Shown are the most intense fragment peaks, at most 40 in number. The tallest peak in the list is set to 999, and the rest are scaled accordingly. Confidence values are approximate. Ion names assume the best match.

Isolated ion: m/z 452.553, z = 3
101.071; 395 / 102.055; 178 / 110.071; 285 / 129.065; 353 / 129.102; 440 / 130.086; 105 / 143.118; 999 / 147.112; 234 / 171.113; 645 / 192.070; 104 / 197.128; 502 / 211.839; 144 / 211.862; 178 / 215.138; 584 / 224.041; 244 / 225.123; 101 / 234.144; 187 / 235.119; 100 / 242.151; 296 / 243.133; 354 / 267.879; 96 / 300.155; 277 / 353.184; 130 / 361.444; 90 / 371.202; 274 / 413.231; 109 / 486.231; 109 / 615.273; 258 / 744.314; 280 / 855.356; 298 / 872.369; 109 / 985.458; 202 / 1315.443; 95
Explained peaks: 147.112 -> y1 | 234.144 -> y2 | 371.202 -> y3 | 486.231 -> y4 | 615.273 -> y5 | 744.314 -> y6 | 872.369 -> y7 | 129.065 -> b2 | 242.151 -> b3 | 985.458 -> b9 | 129.102 -> y1-H2O | 130.086 -> y1-NH3 | 855.356 -> y7-NH3 | 353.184 -> b4-H2O | 101.071 -> a2 | 143.118 -> int GL-CO | 171.113 -> int GL | 215.138 -> int LE-CO | 225.123 -> int LE-H2O | 243.133 -> int LE | 300.155 -> int GLE | 102.055 -> imm. E | 110.071 -> imm. H
Candidate: AGLELQEEDHSK (confident, 99%)
Modifications: none
Formula: C56H90N16O23
Monoisotopic mass: 1354.6365 Da
Intensity explained: 81%
Backbone bonds with an ion: 9 of 11
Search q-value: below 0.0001
Source protein: Protein AroA(G) (aroA, P39912)
Order not fixed by the main ion series: A1-G2, E4-L5

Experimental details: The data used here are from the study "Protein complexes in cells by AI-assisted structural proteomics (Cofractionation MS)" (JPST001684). Biological source: Bacillus subtilis subsp. subtilis str. 168. The digestion used trypsin. The spectra were recorded on Q Exactive.